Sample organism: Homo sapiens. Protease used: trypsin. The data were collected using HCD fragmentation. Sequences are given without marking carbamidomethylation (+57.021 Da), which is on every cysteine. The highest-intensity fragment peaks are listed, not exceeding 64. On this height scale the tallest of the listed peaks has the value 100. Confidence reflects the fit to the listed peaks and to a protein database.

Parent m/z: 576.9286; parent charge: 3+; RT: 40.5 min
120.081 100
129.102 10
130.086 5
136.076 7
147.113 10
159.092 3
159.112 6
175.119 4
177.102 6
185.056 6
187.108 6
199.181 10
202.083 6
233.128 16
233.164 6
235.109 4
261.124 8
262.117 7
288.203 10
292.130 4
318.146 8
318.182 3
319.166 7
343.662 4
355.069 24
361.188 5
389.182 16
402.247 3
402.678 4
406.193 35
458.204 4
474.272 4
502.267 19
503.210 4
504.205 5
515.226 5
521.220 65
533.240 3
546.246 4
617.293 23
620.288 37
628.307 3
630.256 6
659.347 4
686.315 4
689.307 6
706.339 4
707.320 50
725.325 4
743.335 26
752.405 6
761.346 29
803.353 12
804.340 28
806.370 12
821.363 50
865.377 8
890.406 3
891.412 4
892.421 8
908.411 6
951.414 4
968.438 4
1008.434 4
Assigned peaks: 147.113 [y1 +K], 406.193 [y4 +SGD], 521.220 [y5 +D], 620.288 [y6 +V], 707.320 [y7 +S], 821.363 [y8 +N], 968.438 [y9 +F], 261.124 [b2 +PY], 318.146 [b3 +G], 389.182 [b4 +A], 502.267 [b5 +L], 617.293 [b6 +D], 761.346 [b8 +SG], 908.411 [b9 +F], 129.102 [y1-18], 130.086 [y1-17], 503.210 [y5-18], 689.307 [y7-18], 803.353 [y8-18], 804.340 [y8-17], 951.414 [y9-17], 1008.434 [y10-17], 686.315 [b7-18], 743.335 [b8-18], 890.406 [b9-18], 233.128 [a2], 361.188 [a4], 474.272 [a5], 159.112 [SV-28 internal], 187.108 [SV internal], 202.083 [NS internal], 262.117 [FN internal], 292.130 [YGA internal], 120.081 [immonium F], 136.076 [immonium Y], 891.412 [b9-18 isotope]
Proposed sequence: PYGALDSGFNSVDSGDK
Confidence in the match: 99%
PTMs: none; Molecular formula: C74H109N19O29; Precursor mass error: +0.1 ppm; Bonds covered: 12 of 16